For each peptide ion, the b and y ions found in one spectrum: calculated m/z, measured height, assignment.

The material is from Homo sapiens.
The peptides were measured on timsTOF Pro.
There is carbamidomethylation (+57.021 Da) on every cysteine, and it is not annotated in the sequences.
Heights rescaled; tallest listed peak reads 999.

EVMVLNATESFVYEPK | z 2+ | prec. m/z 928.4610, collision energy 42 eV
360.159	527	b3+
373.208	147	y3+
459.227	612	b4+
536.271	395	y4+
635.340	85	y5+
686.354	883	b6+
757.391	418	b7+
858.439	279	b8+
869.440	867	y7+
998.483	604	y8+
1074.514	472	b10+
1099.531	999	y9+
1170.568	449	y10+
1284.611	805	y11+
1397.695	217	y12+

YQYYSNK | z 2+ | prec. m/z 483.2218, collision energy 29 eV
261.156	278	y2+
292.129	415	b2+
348.188	314	y3+
455.193	229	b3+
511.251	999	y4+
618.256	186	b4+
674.314	762	y5+
802.373	497	y6+

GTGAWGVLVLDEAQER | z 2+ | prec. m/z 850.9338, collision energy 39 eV
503.257	535	y4+
530.236	999	b6+
629.304	696	b7+
632.300	794	y5+
742.388	687	b8+
747.327	856	y6+
860.411	589	y7+
954.541	330	b10+
959.479	526	y8+
1072.563	687	y9+
1228.653	642	y11+

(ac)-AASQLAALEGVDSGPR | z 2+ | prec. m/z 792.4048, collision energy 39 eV
513.267	560	b5+
531.252	427	y5+
584.304	531	b6+
630.321	370	y6+
655.341	329	b7+
687.342	999	y7+
768.425	462	b8+
816.385	173	y8+
897.468	531	b9+
929.469	578	y9+
1000.506	445	y10+
1071.543	421	y11+
1184.627	381	y12+

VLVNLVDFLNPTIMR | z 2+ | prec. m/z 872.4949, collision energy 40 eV
306.159	333	y2+
312.228	496	b3+
426.271	999	b4+
539.355	588	b5+
617.344	673	y5+
638.424	340	b6+
731.387	699	y6+
753.451	470	b7+
844.471	366	y7+
991.539	816	y8+
1013.603	470	b9+
1106.566	685	y9+
1205.635	718	y10+
1318.719	424	y11+
1531.830	483	y13+

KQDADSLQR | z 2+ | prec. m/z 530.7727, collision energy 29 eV
416.262	920	y3+
503.294	421	y4+
618.321	785	y5+
689.358	742	y6+
804.385	999	y7+
886.427	663	b8+
932.443	963	y8+

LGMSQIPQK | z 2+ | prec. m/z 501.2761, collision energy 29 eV
302.153	719	b3+
372.224	999	y3+
485.308	547	y4+
613.367	602	y5+
700.399	397	y6+
831.439	835	y7+
855.439	739	b8+
888.461	280	y8+

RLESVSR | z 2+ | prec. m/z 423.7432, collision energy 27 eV
361.219	765	y3+
399.235	460	b3+
448.251	708	y4+
486.267	361	b4+
577.294	319	y5+
585.336	999	b5+
672.367	496	b6+
690.378	531	y6+

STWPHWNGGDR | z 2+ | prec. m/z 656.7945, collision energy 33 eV
404.189	591	y4+
518.232	999	y5+
704.311	780	y6+
795.357	452	b6+
841.370	496	y7+
938.423	314	y8+

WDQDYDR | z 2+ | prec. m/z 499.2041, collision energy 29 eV
302.114	709	b2+
430.172	557	b3+
453.209	999	y3+
568.236	808	y4+
696.295	473	y5+
811.322	938	y6+

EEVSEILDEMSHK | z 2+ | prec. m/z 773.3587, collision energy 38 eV
371.204	769	y3+
445.193	866	b4+
502.244	813	y4+
574.235	477	b5+
631.287	486	y5+
687.320	999	b6+
746.314	416	y6+
859.398	813	y7+
972.482	690	y8+
1101.525	778	y9+
1188.557	557	y10+

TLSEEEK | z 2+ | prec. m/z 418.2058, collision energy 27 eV
276.155	209	y2+
405.198	720	y3+
534.241	999	y4+
621.273	263	y5+
734.357	589	y6+

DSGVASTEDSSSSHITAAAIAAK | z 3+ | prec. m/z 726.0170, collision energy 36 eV
218.150	661	y2+
359.156	300	b4+
473.308	999	y5+
715.368	901	y15++
716.430	526	y8+
779.889	518	y16++
829.514	503	y9+
830.413	668	y17++
873.929	841	y18++
909.447	992	y19++
958.982	68	y20++
1036.406	699	b11+

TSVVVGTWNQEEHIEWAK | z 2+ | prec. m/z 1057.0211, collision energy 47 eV
288.155	659	b3+
387.224	783	b4+
486.292	999	b5+
533.272	690	y4+
543.314	587	b6+
783.415	113	y6+
1072.542	628	b10+
1169.559	247	y9+
1283.601	598	y10+
1469.681	463	y11+